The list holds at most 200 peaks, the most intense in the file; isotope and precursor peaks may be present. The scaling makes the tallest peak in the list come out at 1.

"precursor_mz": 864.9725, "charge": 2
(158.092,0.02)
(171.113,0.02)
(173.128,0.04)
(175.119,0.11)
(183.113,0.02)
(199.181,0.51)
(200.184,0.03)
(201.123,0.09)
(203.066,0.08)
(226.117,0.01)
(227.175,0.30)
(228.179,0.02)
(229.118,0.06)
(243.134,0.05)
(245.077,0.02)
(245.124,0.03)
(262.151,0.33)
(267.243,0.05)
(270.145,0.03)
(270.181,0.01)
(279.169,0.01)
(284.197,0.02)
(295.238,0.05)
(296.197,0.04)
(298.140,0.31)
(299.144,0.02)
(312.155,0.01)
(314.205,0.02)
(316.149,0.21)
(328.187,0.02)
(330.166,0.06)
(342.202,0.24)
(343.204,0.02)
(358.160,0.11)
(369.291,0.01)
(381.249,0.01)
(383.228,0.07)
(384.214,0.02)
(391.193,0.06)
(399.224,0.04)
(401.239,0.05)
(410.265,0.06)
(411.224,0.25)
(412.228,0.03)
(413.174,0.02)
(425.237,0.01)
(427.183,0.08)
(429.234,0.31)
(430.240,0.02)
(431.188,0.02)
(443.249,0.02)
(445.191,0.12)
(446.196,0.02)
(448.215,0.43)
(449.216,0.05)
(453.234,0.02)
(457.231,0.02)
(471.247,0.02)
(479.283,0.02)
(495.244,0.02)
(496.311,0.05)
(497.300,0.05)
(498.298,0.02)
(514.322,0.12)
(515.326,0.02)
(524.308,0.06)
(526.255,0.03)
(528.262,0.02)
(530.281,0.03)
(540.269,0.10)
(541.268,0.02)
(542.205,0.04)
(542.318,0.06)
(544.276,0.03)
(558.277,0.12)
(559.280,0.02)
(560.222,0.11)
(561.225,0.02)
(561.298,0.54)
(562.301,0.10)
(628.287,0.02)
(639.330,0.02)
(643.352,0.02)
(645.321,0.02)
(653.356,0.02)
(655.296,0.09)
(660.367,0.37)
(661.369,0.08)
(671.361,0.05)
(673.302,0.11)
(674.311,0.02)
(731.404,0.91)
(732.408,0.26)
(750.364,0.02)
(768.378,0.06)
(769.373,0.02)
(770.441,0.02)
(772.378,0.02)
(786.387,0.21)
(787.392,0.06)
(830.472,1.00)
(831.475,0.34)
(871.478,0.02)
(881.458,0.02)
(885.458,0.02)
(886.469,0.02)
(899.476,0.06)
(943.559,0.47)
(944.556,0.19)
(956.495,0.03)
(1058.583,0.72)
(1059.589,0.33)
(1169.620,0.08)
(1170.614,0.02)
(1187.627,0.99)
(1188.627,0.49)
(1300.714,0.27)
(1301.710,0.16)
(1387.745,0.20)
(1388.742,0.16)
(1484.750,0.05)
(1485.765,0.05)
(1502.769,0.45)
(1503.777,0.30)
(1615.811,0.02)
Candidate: LLDSLEDIVAVLGESR, very strong
PTMs: none; Calculated mass: 1727.9305 Da; Mass error: -0.0 ppm; Intensity explained: 89%; Bond coverage: 14 of 15; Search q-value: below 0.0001; Protein: Ribosomal RNA small subunit methyltransferase I (rsmI, A0A2T9QB13); Location: 175-190; Species: Salmonella enterica; Observed mass: 1727.930 Da
Annotation:
y1-NH3	158.09
int(VA)	171.11
int(SL-CO)	173.13
y1	175.12
int(SL-H2O)	183.11
a2	199.18
a2 13C	200.18
int(SL)	201.12
int(DS)	203.07
b2	227.18
b2 13C	228.18
int(LD)	229.12
int(LE)	243.13
int(ED)	245.08
y2-NH3	245.12
y2	262.15
int(VAV)	270.18
int(IVA)	284.20
int(LDS-H2O)	298.14
int(LDS-H2O) 13C	299.14
int(SLE-H2O)	312.16
a3	314.21
int(LDS)	316.15
int(DIV)	328.19
int(SLE)	330.17
b3	342.20
b3 13C	343.20
int(LED)	358.16
y3	391.19
int(DIVA)	399.22
a4	401.24
b4-H2O	411.22
b4-H2O 13C	412.23
b4	429.23
b4 13C	430.24
y4-NH3	431.19
int(DSLE)	445.19
int(DSLE) 13C	446.20
y4	448.22
y4 13C	449.22
int(EDIV)	457.23
int(LEDI)	471.25
a5	514.32
a5 13C	515.33
b5-H2O	524.31
b5	542.32
y5-NH3	544.28
y5	561.30
y5 13C	562.30
b6-H2O	653.36
y6	660.37
y6 13C	661.37
b6	671.36
y7	731.40
y7 13C	732.41
b7-H2O	768.38
b7	786.39
b7 13C	787.39
y8	830.47
y8 13C	831.48
a8	871.48
b8-H2O	881.46
b8	899.48
y9	943.56
y9 13C	944.56
y10	1058.58
y10 13C	1059.59
y11-H2O	1169.62
y11-H2O 13C	1170.61
y11	1187.63
y11 13C	1188.63
y12	1300.71
y12 13C	1301.71
y13	1387.75
y13 13C	1388.74
y14-H2O	1484.75
y14-H2O 13C	1485.77
y14	1502.77
y14 13C	1503.78

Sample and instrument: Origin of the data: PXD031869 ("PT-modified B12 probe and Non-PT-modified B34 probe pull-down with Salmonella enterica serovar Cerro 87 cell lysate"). Species of origin: Salmonella enterica subsp. enterica serovar Cerro. Pull-down of proteins from Salmonella enterica serovar Cerro 87 lysate using biotinylated DNA probes with or without phosphorothioate (PT) modification. The design compares proteins bound to the PT-modified probe (B12) with those bound to the non-PT probe (B34), which has the same sequence. Recorded for this sample: strain: Cerro 87; material: cell lysate pull-down; medium: LB; treatment: PT-modified DNA probe B12 pull-down. Protease used: trypsin. The data come from Q Exactive.